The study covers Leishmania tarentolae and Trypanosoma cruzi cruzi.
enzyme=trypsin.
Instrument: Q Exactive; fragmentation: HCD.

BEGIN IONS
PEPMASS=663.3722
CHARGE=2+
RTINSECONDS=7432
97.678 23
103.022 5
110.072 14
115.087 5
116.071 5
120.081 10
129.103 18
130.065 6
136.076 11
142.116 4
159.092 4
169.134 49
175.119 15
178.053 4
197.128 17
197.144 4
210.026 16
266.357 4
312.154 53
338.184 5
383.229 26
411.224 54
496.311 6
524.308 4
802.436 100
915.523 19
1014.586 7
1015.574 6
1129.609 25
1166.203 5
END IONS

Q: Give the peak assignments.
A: y1 +R at 175.119, y6 at 802.436, y7 +I at 915.523, y9 +DV at 1129.609, b2 +PV at 197.128, b3 +D at 312.154, b4 +V at 411.224, b5 +I at 524.308, a2 at 169.134, a4 at 383.229, a5 at 496.311, imm H at 110.072, imm F at 120.081

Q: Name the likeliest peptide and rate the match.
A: PVDVIPFFVHR
ID confidence: very high, 99%